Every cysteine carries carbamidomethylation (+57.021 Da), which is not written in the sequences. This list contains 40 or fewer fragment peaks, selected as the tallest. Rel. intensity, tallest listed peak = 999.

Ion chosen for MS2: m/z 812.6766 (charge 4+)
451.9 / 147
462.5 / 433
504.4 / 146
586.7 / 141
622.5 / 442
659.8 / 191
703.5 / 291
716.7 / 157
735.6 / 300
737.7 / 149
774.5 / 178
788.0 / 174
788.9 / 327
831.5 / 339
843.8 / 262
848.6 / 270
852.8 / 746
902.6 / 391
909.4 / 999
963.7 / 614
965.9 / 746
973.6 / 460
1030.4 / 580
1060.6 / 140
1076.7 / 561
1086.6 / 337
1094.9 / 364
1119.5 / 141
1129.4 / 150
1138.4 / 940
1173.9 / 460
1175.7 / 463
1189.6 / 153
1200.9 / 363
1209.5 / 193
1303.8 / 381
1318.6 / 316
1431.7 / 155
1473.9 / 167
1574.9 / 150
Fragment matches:
y4	462.5
y5	622.5
y6	735.6
y7	848.6
y8	963.7
y9	1076.7
y10	1175.7
y11	1303.8
y13	1473.9
y13^2	737.7
y14	1574.9
y14^2	788.0
y15^2	852.8
y16^2	909.4
y17^2	965.9
y18^2	1030.4
y19^2	1094.9
y20^2	1138.4
y21^2	1173.9
y22^2	1209.5
b7	703.5
b8	831.5
b9	902.6
b9^2	451.9
b10	973.6
b11	1060.6
b12	1189.6
b13	1318.6
b13^2	659.8
b14	1431.7
b14^2	716.7
b21^2	1086.6
b23^2	1200.9
y20-H2O^2	1129.4
Sequences that fit:
  KAPGYADQAASEELLETGIKVIDLICPFAK (very high, 99%)
Modified residues: only the fixed ones
Error: -2.3 ppm
Explained intensity: 91%
Bond coverage: 19 of 29
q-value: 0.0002
Neutral mass: 3246.677 Da
Order not fixed by the main ion series: K1-D7, G18-I19, P27-K30

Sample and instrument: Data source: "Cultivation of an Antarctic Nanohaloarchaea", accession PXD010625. The sample: run type: fraction series; organism: Candidatus Nanohaloarchaeum antarcticus with Halorubrum lacusprofundi (enrichment co-culture); material: cells (whole cell protein extract); extract: SDS-PAGE gel slice, in-gel trypsin digest; fraction: gel slice below 52 kDa. enzyme=trypsin. Measurements were performed with Orbitrap Fusion Lumos as the instrument. Low-resolution MS/MS; allow 0.5 m/z on fragment masses.